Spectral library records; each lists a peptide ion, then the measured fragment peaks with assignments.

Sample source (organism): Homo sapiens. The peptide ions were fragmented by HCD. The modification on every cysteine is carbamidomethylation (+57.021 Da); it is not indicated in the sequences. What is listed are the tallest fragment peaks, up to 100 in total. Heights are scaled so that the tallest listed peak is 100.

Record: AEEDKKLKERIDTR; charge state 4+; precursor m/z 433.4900
110.060 (1); 120.081 (2); 129.102 (31); 130.086 (6); 141.066 (4); 147.113 (3); 155.081 (13); 158.092 (2) <y1-NH3>;
159.076 (4); 173.092 (24) <a2>; 175.119 (7) <y1>; 187.071 (3); 195.076 (1); 201.087 (10) <b2>; 208.953 (7); 210.950 (7);
212.947 (1); 226.118 (7); 226.155 (1); 227.066 (1); 231.097 (1); 232.140 (4); 241.081 (1); 244.129 (3) <y4-NH3++>;
244.165 (1); 257.197 (1); 259.139 (2) <y2-NH3>; 276.166 (100) <y2>; 285.191 (1); 303.178 (7); 320.919 (3); 322.915 (3);
330.692 (3) <y5++>; 344.204 (1) <y8+++>; 358.206 (1); 370.280 (1) <int. KKL>; 378.967 (1); 379.216 (1); 385.220 (1) <int. RID>; 395.216 (1) <y6++>;
411.228 (8); 411.479 (3); 417.189 (3); 423.927 (4); 424.733 (3); 429.601 (14) <y10+++>; 442.274 (1); 449.892 (1);
459.261 (6) <y7++>; 466.735 (1); 467.943 (3) <y11+++>; 468.611 (1); 469.583 (4); 478.915 (13); 483.256 (1); 497.805 (1);
498.952 (3); 499.277 (4); 504.275 (1) <y4>; 504.954 (25); 505.217 (1); 506.316 (4); 510.958 (5) <y12+++>; 513.024 (1);
514.262 (3) <int. ERID>; 515.275 (1); 515.804 (12) <y8++>; 520.945 (7); 530.273 (6); 536.279 (5); 541.968 (1); 542.294 (3);
544.278 (1); 547.969 (15); 553.973 (5) <y13+++>; 563.826 (2); 563.959 (2); 565.272 (1); 571.337 (1) <y9-NH3++>; 579.849 (11) <y9++>;
619.349 (12); 628.355 (3); 642.355 (8); 643.893 (1) <y10++>; 644.393 (3); 674.863 (2); 680.298 (6); 681.310 (3);
683.867 (11); 692.875 (4); 695.342 (3); 701.389 (3); 701.906 (1); 755.438 (15); 772.381 (1); 883.532 (10);
1011.622 (1); 1126.658 (1)
Estimated confidence: 99%

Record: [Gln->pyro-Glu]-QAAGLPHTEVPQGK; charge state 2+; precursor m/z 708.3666
110.071 (15) <imm H>; 115.086 (9); 120.081 (3); 120.155 (2); 127.086 (5); 129.102 (41) <y1-H2O>; 130.086 (12) <y1-NH3>; 136.075 (15);
141.102 (10); 143.117 (3); 147.112 (13) <y1>; 155.081 (8) <a2>; 158.092 (3); 166.060 (10); 169.096 (4); 175.119 (15);
182.128 (2); 183.112 (2); 186.123 (9) <y2-H2O>; 193.097 (3); 197.128 (2) <int. VP>; 198.123 (3); 202.081 (3); 204.133 (44) <y2>;
207.124 (13) <int. PH-CO>; 225.876 (2); 226.118 (33) <a3>; 230.113 (3); 235.118 (45) <int. PH>; 254.112 (29) <b3>; 266.112 (3); 270.143 (3);
283.140 (20) <a4>; 286.101 (3); 288.202 (8); 301.148 (3); 311.101 (4); 311.134 (66) <b4>; 313.111 (4); 315.163 (2) <y3-NH3>;
332.192 (4) <y3>; 336.165 (3) <int. PHT>; 341.216 (3); 342.176 (2); 343.207 (5); 359.207 (2); 363.697 (3); 394.206 (13);
396.223 (17) <a5>; 408.228 (2); 411.233 (10) <y4-H2O>; 412.219 (5) <y4-NH3>; 424.217 (10) <b5>; 429.244 (100) <y4>; 439.229 (5) <y8-H2O++>; 447.201 (3);
448.234 (25) <y8++>; 454.192 (3); 465.208 (13) <int. PHTE>; 471.304 (2); 487.754 (34) <y9-H2O++>; 496.760 (59) <y9++>; 501.278 (3); 503.250 (2);
528.313 (17) <y5>; 536.281 (13); 546.265 (9); 556.781 (3); 558.328 (14); 564.278 (39) <int. PHTEV>; 564.362 (3); 621.284 (3);
632.570 (4); 634.049 (3); 634.306 (3); 654.231 (4); 657.354 (3) <y6>; 658.329 (14) <b7>; 671.415 (10); 699.356 (10) <prec-H2O++>;
726.385 (5); 758.400 (27) <y7>; 759.386 (15); 789.391 (4); 806.436 (4); 854.343 (4); 870.405 (5) <b9-H2O>; 871.363 (3);
876.416 (3); 887.402 (5); 888.420 (31) <b9>; 895.462 (5) <y8>; 959.495 (3) <a10>; 969.475 (5) <b10-H2O>; 974.504 (4) <y9-H2O>; 987.487 (50) <b10>;
992.515 (52) <y9>; 1127.478 (3); 1165.323 (3); 1212.579 (5)
Estimated confidence: 99%